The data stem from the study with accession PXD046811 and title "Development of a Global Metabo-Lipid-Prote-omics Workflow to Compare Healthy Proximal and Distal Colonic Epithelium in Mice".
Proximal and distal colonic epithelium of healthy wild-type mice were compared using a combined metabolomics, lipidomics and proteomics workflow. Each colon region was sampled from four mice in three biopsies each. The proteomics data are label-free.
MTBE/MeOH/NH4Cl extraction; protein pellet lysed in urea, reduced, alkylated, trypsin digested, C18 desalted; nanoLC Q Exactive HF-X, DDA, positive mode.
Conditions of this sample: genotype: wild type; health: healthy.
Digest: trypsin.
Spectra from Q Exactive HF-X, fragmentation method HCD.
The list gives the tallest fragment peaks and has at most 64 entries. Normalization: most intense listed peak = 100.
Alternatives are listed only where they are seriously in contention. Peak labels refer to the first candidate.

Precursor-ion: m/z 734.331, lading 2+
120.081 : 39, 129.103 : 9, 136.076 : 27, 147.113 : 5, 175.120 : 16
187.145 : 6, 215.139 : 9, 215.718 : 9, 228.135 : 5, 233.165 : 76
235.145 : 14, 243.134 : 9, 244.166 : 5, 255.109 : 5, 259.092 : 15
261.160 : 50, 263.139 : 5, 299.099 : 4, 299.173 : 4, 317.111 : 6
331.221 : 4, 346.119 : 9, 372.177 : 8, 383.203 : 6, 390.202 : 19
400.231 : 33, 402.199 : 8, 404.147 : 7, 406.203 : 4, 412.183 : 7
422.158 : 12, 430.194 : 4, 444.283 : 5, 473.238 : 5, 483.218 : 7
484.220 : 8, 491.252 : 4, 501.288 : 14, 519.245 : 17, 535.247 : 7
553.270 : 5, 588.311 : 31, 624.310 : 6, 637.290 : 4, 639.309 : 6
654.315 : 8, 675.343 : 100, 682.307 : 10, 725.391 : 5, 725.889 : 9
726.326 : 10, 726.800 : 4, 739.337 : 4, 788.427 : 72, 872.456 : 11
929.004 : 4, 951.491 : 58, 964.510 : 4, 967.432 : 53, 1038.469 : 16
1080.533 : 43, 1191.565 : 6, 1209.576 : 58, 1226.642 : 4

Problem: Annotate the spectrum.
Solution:
* 175.120 = y1 +R
* 406.203 = y4 +SGS
* 553.270 = y5 +F
* 624.310 = y6 +A
* 739.337 = y7 +D
* 967.432 = y9 +PM
* 484.220 = y9^2
* 1038.469 = y10 +A
* 317.111 = b4
* 430.194 = b5 +L
* 682.307 = y14-NH3^2
* 299.099 = b4-H2O
* 412.183 = b5-H2O
* 483.218 = b6-H2O
* 402.199 = a5
* 120.081 = imm F

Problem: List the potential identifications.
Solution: SDGGLAPMDAFSGSR
How sure: 99%